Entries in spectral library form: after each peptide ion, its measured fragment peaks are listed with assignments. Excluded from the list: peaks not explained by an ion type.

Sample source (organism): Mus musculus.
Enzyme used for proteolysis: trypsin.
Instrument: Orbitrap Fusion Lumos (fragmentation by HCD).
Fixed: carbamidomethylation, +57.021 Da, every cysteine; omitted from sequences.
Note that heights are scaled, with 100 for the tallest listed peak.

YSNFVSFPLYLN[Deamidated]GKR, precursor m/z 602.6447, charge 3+
> mz:136.075 ab:100.0 [Y immonium]
> mz:120.081 ab:91.6 [F immonium]
> mz:961.534 ab:27.9 [y8]
> mz:475.260 ab:25.2 [y4]
> mz:175.119 ab:12.3 [y1]
> mz:223.107 ab:11.1 [a2]
> mz:360.234 ab:10.1 [y3]
> mz:751.407 ab:10.0 [y6]
> mz:183.150 ab:9.5 [PL-CO internal]
> mz:588.343 ab:8.8 [y5]
> mz:864.486 ab:8.0 [y7]
> mz:481.276 ab:7.2 [y8++]
> mz:251.101 ab:6.9 [b2]
> mz:211.143 ab:6.3 [PL internal]
Chance of being right: 99%